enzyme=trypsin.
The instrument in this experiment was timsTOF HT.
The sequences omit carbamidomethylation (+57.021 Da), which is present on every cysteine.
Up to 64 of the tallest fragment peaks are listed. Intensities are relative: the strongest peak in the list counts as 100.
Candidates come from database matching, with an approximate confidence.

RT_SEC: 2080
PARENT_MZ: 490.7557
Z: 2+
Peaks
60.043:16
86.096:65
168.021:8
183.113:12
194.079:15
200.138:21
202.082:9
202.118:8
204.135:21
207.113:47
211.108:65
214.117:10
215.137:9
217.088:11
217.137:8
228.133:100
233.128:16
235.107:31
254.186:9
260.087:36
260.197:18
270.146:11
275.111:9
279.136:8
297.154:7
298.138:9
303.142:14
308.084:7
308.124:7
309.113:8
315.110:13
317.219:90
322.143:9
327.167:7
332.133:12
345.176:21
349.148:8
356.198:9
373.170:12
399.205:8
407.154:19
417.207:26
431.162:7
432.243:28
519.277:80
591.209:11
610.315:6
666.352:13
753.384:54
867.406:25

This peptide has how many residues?
Peptide length = 9 residues.

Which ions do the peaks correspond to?
260.197 y2 | 317.219 y3 | 432.243 y4 | 519.277 y5 | 666.352 y6 | 753.384 y7 | 867.406 y8 | 228.133 b2 | 211.108 b2-NH3 | 297.154 b3-H2O | 298.138 b3-NH3 | 200.138 a2 | 202.082 int NS | 207.113 int SF-CO | 235.107 int SF | 260.087 int SDG | 349.148 int NSF | 373.170 int SDGL | 407.154 int FSDG | 60.043 imm S | 86.096 imm L/I

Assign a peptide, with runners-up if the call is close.
LNSFSDGLK
Confidence: very strong